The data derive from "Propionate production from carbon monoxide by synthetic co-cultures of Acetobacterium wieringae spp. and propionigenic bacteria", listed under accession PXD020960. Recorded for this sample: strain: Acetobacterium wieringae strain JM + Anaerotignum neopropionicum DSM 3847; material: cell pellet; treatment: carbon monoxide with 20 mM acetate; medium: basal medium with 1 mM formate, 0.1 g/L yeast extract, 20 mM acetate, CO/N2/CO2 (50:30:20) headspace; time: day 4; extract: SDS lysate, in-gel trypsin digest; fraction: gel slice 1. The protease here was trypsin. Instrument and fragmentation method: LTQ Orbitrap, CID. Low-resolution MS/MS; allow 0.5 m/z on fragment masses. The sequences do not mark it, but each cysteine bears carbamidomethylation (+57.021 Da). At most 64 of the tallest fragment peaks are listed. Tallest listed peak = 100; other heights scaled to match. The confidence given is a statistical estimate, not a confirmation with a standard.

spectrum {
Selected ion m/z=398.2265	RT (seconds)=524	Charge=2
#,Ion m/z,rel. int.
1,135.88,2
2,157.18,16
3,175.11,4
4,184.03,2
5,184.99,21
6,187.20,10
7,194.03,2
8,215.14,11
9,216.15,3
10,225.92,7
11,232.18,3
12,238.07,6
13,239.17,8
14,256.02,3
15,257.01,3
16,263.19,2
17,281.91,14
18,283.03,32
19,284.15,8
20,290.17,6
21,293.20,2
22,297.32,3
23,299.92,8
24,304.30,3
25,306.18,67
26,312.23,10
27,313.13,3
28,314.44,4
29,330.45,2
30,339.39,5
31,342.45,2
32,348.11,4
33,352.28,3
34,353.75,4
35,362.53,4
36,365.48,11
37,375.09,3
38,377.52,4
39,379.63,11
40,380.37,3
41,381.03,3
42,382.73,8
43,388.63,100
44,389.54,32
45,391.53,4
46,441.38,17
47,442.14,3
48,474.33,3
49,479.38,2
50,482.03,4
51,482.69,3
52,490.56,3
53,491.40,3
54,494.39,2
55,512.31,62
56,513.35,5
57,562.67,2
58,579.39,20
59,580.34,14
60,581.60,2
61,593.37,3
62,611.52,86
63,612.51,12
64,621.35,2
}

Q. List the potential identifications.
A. AIVAEHR
Probability correct: 99%

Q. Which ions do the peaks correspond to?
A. a2 or y1-H2O 157.18; y1 175.11; b2 184.99; y5 2+ 306.18; y2 312.23; y3 441.38; y4 512.31; y4 13C 513.35; y5 611.52; y5 13C 612.51; b6 621.35